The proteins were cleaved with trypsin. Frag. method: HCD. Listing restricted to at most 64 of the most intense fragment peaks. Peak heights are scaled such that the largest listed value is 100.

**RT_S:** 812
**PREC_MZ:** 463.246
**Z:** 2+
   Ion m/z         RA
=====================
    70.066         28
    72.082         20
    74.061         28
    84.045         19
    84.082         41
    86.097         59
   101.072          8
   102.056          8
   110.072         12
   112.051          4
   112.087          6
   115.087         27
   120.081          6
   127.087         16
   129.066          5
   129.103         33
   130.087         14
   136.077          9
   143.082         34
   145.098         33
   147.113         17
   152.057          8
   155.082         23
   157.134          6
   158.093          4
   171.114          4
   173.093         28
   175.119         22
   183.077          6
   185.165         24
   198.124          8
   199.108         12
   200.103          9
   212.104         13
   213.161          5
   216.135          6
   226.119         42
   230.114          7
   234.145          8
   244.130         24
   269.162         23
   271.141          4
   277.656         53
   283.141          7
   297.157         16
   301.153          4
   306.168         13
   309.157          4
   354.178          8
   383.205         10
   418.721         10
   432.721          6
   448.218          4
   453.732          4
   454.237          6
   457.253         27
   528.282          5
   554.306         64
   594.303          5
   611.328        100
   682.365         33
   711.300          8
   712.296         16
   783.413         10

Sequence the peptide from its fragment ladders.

Since the precursor at m/z 463.246 has charge 2+, its neutral mass is 924.477 Da.

y ladder, starting at 19.018 for water plus a proton, read from the C-terminus:
y1 175.119: +156.101 = R
y? 457.253: +282.134 = an unread stretch
y? 554.306: +97.053 = P
y? 611.328: +57.022 = G
y? 682.365: +71.037 = A
y? 783.413: +101.048 = T
MH+ minus the last y ion: 142.07 = possibly A + A

b ladder as read from the N-terminus, with a proton (1.007) as the base:
b2 143.082: +142.075 = possibly A + A
b3 244.130: +101.048 = T

Sequence with mass gaps: (142.075 Da)TAGP(282.134 Da)R.

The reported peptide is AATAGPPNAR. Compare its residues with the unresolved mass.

The gap of 142.075 is AA, calculated 142.074.
The gap of 282.134 is PNA, calculated 282.133.
Total: 924.478 Da calculated, 924.477 Da from the precursor.

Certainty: 0.99
Ions assigned: [(611.328, "y6"), (554.306, "y5"), (277.656, "y5++"), (226.119, "b3-H2O"), (143.082, "b2"), (145.098, "internal AT-CO"), (682.365, "y7"), (74.061, "imm(T)"), (70.066, "imm(P)"), (173.093, "internal AT"), (457.253, "y4"), (115.087, "a2"), (244.130, "b3"), (155.082, "internal GP"), (175.119, "y1"), (297.157, "b4-H2O"), (127.087, "internal GP-CO"), (306.168, "y6++"), (212.104, "internal PN"), (783.413, "y8"), (418.721, "y9-H2O++"), (383.205, "y8-H2O++"), (354.178, "b5-H2O"), (101.072, "internal AG-CO"), (283.141, "internal PNA"), (230.114, "internal TAG"), (216.135, "a3"), (112.087, "imm(R-NH3)"), (594.303, "y6-NH3"), (129.066, "internal AG"), (158.093, "y1-NH3"), (301.153, "internal ATAG"), (309.157, "internal PPN")]